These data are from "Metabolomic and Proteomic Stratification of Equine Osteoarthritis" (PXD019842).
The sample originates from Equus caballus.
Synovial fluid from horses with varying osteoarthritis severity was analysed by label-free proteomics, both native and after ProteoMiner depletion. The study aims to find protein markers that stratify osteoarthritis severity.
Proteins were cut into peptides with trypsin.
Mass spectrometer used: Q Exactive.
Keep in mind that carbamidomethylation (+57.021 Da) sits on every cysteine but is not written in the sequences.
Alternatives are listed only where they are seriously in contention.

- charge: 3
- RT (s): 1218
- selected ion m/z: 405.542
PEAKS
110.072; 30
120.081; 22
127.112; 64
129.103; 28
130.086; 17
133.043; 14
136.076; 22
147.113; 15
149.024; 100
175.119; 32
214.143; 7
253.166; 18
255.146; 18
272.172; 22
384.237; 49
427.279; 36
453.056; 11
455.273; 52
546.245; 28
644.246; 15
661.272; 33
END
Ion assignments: imm(C(cam)) = 133.043, y(1) = 175.119, b(2)-NH3 = 253.166, y(2)-NH3 = 255.146, y(2) = 272.172, b(3) = 384.237, a(4) = 427.279, b(4) = 455.273, y(4) = 546.245, y(5)-NH3 = 644.246, y(5) = 661.272
Best hit: IRNAVDNCPR, probability 99%
Mods: only the fixed ones
Chemical formula: C48H83N19O16S
Share of listed intensity explained: 50%
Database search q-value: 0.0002
Source protein: Cartilage oligomeric matrix protein (COMP, F6U3D3)
Neutral mass: 1213.604 Da